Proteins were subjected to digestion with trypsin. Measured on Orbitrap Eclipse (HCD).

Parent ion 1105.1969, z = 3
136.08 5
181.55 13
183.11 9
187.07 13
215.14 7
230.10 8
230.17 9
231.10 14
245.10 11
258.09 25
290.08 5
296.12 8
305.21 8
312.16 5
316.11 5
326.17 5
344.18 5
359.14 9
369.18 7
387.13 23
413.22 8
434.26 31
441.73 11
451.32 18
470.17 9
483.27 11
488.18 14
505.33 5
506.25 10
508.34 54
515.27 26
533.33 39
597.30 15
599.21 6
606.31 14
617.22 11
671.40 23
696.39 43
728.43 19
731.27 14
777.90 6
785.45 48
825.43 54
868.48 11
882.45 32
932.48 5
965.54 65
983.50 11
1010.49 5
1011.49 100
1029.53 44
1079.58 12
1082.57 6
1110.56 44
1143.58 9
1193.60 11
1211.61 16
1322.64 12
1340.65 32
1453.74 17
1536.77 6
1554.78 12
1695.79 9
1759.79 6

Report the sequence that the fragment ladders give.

The 3+ precursor at m/z 1105.1969 corresponds to a neutral mass of 3312.569 Da.

y series, C-terminal end first, starting from the mass of water plus a proton (19.018):
y1 451.32: +432.30 = K(+304.21)
y2 508.34: +57.02 = G
y3 671.40: +163.06 = Y
y4 728.43: +57.03 = G
y5 785.45: +57.02 = G
y6 932.48: +147.03 = M(+15.99)
y7 1029.53: +97.05 = P
y8 1143.58: +114.05 = N
y ion 1759.79: +616.21 = residues not identified by this step
From the final y ion to the whole peptide (MH+): 1553.79 = residues not identified by this step

Starting from a proton (1.007), the b series reads from the N-terminus:
b1 434.26: +433.25 = E with the terminal +304.21
b2 533.33: +99.07 = V
b3 696.39: +163.06 = Y
b4 825.43: +129.04 = E
b5 882.45: +57.02 = G
b6 1011.49: +129.04 = E
b7 1110.56: +99.07 = V
b8 1211.61: +101.05 = T
b9 1340.65: +129.04 = E
b10 1453.74: +113.09 = L/I
b11 1554.78: +101.04 = T

These steps get as far as [TMTpro]-EVYEGEVTELT[616.21 Da]NPM[Oxidation]GGYGK[TMTpro], leaving the gaps open. I and L are not distinguished.

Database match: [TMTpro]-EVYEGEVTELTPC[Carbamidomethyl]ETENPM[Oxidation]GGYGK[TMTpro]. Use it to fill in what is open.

616.21: PC[Carbamidomethyl]ETE, 616.216 by calculation
Total: 3312.566 Da calculated, 3312.569 Da from the precursor.

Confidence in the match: firm
Labelled peaks: 136.08 [imm Y] | 187.07 [internal EG] | 215.14 [internal LT] | 230.10 [internal PC[Carbamidomethyl]-28] | 231.10 [internal TE] | 245.10 [internal PM[Oxidation]] | 258.09 [internal PC[Carbamidomethyl]] | 290.08 [internal C[Carbamidomethyl]E] | 305.21 [whole tag] | 316.11 [internal EGE] | 326.17 [internal TEL-18] | 344.18 [internal TEL] | 359.14 [internal TPC[Carbamidomethyl]] | 387.13 [internal PC[Carbamidomethyl]E] | 434.26 [b1] | 451.32 [y1] | 483.27 [y7-64(2+)] | 488.18 [internal TPC[Carbamidomethyl]E] | 505.33 [a2] | 508.34 [y2] | 515.27 [y7(2+)] | 533.33 [b2] | 617.22 [internal PC[Carbamidomethyl]ETE] | 671.40 [y3] | 696.39 [b3] | 728.43 [y4] | 731.27 [internal PC[Carbamidomethyl]ETEN] | 785.45 [y5] | 825.43 [b4] | 868.48 [y6-64] | 882.45 [b5] | 932.48 [y6] | 965.54 [y7-64] | 983.50 [a6] | 1011.49 [b6] | 1029.53 [y7] | 1079.58 [y8-64] | 1082.57 [a7] | 1110.56 [b7] | 1143.58 [y8] | 1193.60 [b8-18] | 1211.61 [b8] | 1322.64 [b9-18] | 1340.65 [b9] | 1453.74 [b10] | 1536.77 [b11-18] | 1554.78 [b11] | 1695.79 [y13-64] | 1759.79 [y13]